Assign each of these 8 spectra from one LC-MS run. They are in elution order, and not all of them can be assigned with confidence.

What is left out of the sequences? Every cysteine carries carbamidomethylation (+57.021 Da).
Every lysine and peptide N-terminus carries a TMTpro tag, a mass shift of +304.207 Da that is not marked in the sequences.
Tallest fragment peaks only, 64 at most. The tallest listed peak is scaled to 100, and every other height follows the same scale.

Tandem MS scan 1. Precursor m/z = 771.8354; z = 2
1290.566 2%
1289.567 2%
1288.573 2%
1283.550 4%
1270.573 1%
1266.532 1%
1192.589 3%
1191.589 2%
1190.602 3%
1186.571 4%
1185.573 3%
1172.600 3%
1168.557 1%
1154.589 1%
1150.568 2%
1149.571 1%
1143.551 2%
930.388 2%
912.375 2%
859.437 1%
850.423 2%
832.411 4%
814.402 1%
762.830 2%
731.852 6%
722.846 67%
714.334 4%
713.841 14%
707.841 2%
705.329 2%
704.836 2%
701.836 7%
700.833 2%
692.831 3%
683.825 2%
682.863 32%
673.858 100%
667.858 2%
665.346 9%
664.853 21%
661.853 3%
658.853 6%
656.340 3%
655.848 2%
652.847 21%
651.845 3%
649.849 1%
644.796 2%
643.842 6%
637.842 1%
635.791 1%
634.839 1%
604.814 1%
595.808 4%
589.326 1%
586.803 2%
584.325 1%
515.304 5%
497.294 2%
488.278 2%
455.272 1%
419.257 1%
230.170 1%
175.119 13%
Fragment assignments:
175.119,y1
515.304,y4
419.257,b2
497.294,y4-H2O
584.325,y5-H3PO4
859.437,y8-H3PO4
488.278,b3-H3PO4
589.326,b4-H3PO4
930.388,b7-H3PO4
1270.573,b10-H3PO4
635.791,b10-H3PO4 2+
722.846,p-H3PO4 2+
762.830,p-H2O 2+
Best match: GGS[Phospho]TSSS[Phospho]PSRR
Certainty: 65%
Close rivals: GGS[Phospho]TSSSPS[Phospho]RR 20%
From protein: Delta(14)-sterol reductase LBR (LBR, Q14739)

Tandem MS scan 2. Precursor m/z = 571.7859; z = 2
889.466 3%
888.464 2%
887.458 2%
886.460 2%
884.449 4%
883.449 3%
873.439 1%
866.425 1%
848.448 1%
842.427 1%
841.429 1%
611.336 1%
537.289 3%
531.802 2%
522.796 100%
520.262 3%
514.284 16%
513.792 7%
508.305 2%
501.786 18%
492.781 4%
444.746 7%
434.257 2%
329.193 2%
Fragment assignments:
329.193,y3
434.257,b1
611.336,y6-H3PO4
522.796,p-H3PO4 2+
Best match: EGS[Phospho]RGPR
Certainty: 90%
Modified residues: phosphorylation on S3; From protein: Nucleolar RNA helicase 2 (DDX21, Q9NR30)

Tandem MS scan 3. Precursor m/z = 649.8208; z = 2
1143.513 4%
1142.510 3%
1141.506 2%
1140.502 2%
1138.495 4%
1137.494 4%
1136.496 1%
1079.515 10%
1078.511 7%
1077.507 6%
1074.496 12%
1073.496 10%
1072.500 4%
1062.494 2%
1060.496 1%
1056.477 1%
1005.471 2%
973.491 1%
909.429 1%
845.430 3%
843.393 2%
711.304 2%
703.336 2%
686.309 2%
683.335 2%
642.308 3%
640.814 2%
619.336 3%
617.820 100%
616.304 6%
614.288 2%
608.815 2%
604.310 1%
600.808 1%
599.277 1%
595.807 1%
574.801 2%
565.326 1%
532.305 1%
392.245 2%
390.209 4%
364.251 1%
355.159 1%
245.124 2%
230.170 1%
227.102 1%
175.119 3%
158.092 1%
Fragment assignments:
175.119,y1
390.209,y3
616.304,y5
703.336,y6
392.245,b1
683.335,b4
909.429,b6
158.092,y1-NH3
245.124,y2-NH3
599.277,y5-NH3
686.309,y6-NH3
843.393,y8-CH4SO
532.305,b3-CH4SO
619.336,b4-CH4SO
845.430,b6-CH4SO
973.491,b7-CH4SO
364.251,a1
617.820,p-CH4SO 2+
640.814,p-H2O 2+
Best match: SGM[Oxidation]SPEQSR
Certainty: 90%
Modified residues: oxidation on M3; From protein: Serine/arginine repetitive matrix protein 2 (SRRM2, Q9UQ35)

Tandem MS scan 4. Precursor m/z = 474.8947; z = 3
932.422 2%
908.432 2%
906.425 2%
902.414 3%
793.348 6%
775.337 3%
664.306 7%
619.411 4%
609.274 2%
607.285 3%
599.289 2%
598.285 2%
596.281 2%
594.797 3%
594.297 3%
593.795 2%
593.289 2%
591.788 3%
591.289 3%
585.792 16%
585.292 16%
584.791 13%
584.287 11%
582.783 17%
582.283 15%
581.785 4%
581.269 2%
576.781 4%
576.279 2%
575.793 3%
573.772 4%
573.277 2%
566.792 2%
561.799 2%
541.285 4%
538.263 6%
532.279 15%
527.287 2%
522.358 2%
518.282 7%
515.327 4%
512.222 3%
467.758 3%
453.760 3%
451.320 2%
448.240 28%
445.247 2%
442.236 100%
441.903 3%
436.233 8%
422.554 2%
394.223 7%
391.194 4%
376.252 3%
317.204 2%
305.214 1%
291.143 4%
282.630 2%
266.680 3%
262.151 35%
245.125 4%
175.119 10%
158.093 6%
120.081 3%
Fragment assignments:
175.119,y1
262.151,y2
391.194,y3
538.263,y4
376.252,b1
266.680,b2 2+
581.269,b7 2+
158.093,y1-NH3
245.125,y2-NH3
607.285,y5-H3PO4
664.306,y6-H3PO4
793.348,y7-H3PO4
515.327,b2-NH3
394.223,b5-H3PO4 2+
467.758,b6-H3PO4 2+
532.279,b7-H3PO4 2+
575.793,b8-H3PO4 2+
442.236,p-H3PO4 3+
120.081,imm(F)
305.214,tag ion
Best match: AREGS[Phospho]FESR
Certainty: 99%
Modified residues: phosphorylation on S5; From protein: 1-phosphatidylinositol 4,5-bisphosphate phosphodiesterase gamma-1 (PLCG1, P19174)

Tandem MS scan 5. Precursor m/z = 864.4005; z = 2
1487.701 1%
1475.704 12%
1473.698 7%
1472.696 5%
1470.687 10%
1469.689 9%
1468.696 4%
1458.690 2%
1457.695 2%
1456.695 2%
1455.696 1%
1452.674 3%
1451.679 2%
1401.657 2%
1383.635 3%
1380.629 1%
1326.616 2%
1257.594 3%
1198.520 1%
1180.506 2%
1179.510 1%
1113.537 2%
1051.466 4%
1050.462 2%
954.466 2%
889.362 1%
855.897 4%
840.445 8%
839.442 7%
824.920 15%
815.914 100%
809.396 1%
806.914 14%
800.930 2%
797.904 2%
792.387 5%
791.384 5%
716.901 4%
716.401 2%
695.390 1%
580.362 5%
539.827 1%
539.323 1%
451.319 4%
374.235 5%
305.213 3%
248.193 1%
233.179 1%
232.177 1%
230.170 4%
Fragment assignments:
451.319,y1
580.362,y2
695.390,y3
839.442,y5
954.466,y6
889.362,b6
791.384,b6-H3PO4
1050.462,b9-H3PO4
1179.510,b10-H3PO4
305.213,tag ion
792.387,b6-H3PO4 isotope
Best match: S[Phospho]GSGTDGSDEK
Certainty: 75%
Close rivals: SGS[Phospho]GTDGSDEK 10%; SGSGT[Phospho]DGSDEK 5%
From protein: YTH domain-containing protein 1 (YTHDC1, Q96MU7)

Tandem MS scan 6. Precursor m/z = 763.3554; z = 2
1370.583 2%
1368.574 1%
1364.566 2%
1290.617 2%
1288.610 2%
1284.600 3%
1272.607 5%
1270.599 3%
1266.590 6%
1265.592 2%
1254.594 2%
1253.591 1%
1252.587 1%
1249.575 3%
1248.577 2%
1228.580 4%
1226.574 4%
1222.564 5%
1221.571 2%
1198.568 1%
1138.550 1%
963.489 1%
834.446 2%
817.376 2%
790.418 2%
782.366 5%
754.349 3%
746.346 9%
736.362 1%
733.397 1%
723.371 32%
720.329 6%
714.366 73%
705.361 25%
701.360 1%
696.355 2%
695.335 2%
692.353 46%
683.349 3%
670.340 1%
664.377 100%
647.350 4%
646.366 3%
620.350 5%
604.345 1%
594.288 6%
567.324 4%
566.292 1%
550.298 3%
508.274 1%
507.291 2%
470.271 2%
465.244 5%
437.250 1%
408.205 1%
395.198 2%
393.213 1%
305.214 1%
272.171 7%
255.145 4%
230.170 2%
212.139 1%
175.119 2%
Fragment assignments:
175.119,y1
272.171,y2
470.271,y4
567.324,y5
664.377,y6
465.244,b1
594.288,b2
695.335,b3
255.145,y2-NH3
550.298,y5-NH3
646.366,y6-H2O
647.350,y6-NH3
733.397,y7-H3PO4
834.446,y8-H3PO4
963.489,y9-H3PO4
437.250,a1
566.292,a2
714.366,p-H3PO4 2+
754.349,p-H2O 2+
393.213,internal-PPPT
305.214,tag ion
Best match: CETS[Phospho]PPPTPR
Certainty: 99%
Modified residues: phosphorylation on S4; From protein: Liprin-alpha-2 (PPFIA2, O75334)

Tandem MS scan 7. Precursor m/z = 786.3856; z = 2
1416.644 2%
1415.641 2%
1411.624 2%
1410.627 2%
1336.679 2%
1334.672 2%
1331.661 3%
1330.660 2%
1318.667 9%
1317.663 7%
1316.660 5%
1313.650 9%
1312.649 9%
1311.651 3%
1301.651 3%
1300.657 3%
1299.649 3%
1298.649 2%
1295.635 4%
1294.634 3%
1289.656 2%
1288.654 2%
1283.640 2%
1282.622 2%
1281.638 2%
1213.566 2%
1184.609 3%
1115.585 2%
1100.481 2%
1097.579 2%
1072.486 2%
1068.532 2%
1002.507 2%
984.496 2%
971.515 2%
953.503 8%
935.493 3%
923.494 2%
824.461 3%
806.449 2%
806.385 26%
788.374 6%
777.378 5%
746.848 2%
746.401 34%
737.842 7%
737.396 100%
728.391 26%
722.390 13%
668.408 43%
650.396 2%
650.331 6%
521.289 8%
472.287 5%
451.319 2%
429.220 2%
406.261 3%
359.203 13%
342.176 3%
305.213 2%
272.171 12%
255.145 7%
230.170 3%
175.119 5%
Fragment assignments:
175.119,y1
272.171,y2
359.203,y3
472.287,y4
668.408,y6
406.261,b1
521.289,b2
650.331,b3
1100.481,b7
1213.566,b8
255.145,y2-NH3
342.176,y3-NH3
650.396,y6-H2O
824.461,y8-H3PO4
953.503,y9-H3PO4
1068.532,y10-H3PO4
806.385,b5-H3PO4
1002.507,b7-H3PO4
1115.585,b8-H3PO4
1072.486,a7
737.396,p-H3PO4 2+
777.378,p-H2O 2+
305.213,tag ion
Best match: TDESS[Phospho]PVLSPR
Certainty: 95%
Close rivals: TDES[Phospho]SPVLSPR 5%
Modified residues: phosphorylation on S5; From protein: Centrosomal protein POC5 (POC5, Q8NA72)

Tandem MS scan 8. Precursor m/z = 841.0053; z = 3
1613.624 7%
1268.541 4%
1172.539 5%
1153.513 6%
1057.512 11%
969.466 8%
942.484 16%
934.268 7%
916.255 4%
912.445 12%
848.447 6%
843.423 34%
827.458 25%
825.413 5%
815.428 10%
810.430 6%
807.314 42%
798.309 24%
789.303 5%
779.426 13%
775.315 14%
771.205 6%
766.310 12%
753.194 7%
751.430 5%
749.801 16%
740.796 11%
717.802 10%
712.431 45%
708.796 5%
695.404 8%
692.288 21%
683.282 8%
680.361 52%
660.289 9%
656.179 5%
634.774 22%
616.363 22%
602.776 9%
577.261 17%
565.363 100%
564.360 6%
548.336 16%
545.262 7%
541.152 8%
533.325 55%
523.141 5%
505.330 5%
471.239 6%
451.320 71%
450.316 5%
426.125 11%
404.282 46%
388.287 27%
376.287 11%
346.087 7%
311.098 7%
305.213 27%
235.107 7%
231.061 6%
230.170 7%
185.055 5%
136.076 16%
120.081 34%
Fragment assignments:
451.320,y1
565.363,y2
712.431,y3
827.458,y4
942.484,y5
1057.512,y6
1172.539,y7
404.282,b1
533.325,b2
680.361,b3
843.423,b4
548.336,y2-NH3
695.404,y3-NH3
810.430,y4-NH3
616.363,b3-CH4SO
779.426,b4-CH4SO
825.413,b4-H2O
912.445,b5-H3PO4
969.466,b6-H3PO4
376.287,a1
505.330,a2
815.428,a4
231.061,internal-DD
346.087,internal-DDD
120.081,imm(F)
136.076,imm(Y)
305.213,tag ion
Best match: VEM[Oxidation]YS[Phospho]GS[Phospho]DDDDDFNK
Certainty: 99%
Modified residues: oxidation on M3, phosphorylation on S5 and phosphorylation on S7; From protein: Eukaryotic translation initiation factor 5B (EIF5B, O60841)

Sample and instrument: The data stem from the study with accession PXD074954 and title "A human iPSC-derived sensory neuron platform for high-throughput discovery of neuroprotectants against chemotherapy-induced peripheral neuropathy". The sample analysed here came from Homo sapiens. Peptides were produced with trypsin as the protease. Mass spectrometer: Orbitrap Ascend. Fragmentation method: HCD.